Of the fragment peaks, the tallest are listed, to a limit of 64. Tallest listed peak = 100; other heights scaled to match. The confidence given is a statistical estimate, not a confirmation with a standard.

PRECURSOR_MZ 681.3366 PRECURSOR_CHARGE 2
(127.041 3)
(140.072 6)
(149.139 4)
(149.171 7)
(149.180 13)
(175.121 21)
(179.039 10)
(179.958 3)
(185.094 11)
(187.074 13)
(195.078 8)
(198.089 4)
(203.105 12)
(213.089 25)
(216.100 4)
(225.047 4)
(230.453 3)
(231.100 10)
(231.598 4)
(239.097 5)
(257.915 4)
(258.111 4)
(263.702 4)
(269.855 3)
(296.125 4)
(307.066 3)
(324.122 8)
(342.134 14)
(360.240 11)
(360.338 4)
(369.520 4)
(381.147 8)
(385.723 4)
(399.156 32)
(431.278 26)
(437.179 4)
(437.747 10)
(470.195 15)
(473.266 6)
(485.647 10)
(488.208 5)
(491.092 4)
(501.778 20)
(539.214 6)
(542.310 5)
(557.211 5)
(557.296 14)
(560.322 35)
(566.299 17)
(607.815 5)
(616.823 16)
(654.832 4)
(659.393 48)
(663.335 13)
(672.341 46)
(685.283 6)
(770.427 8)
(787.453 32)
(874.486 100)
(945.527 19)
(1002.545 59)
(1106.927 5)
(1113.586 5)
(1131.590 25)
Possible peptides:
- ETEGASQVEAGKR (secure, 99%)
PTMs: none
Formula: C54H92N18O23
Theoretical neutral mass: 1360.6583 Da
Precursor mass error: +0.3 ppm
Backbone bonds with an ion: 11 of 12
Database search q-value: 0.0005
Measured neutral mass: 1360.659 Da
Assignments: {"175.12": "y1", "360.24": "y3", "431.28": "y4", "560.32": "y5", "659.39": "y6", "787.45": "y7", "874.49": "y8", "437.75": "y8²⁺", "945.53": "y9", "473.27": "y9²⁺", "1002.55": "y10", "501.78": "y10²⁺", "1131.59": "y11", "566.30": "y11²⁺", "616.82": "y12²⁺", "231.10": "b2", "488.21": "b5", "542.31": "y5-H2O", "770.43": "y7-NH3", "1113.59": "y11-H2O", "557.30": "y11-H2O²⁺", "607.82": "y12-H2O²⁺", "213.09": "b2-H2O", "342.13": "b3-H2O", "399.16": "b4-H2O", "470.20": "b5-H2O", "685.28": "b7-H2O", "203.11": "a2", "672.34": "prec-H2O²⁺", "187.07": "int. EG", "198.09": "int. SQ-H2O", "216.10": "int. SQ", "258.11": "int. EGA"}

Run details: The sample analysed here came from Sus scrofa. Recorded for this sample: material: small intestinal submucosa; treatment: decellularized (commercial). Proteins were digested with trypsin. MS/MS acquired on Orbitrap Fusion.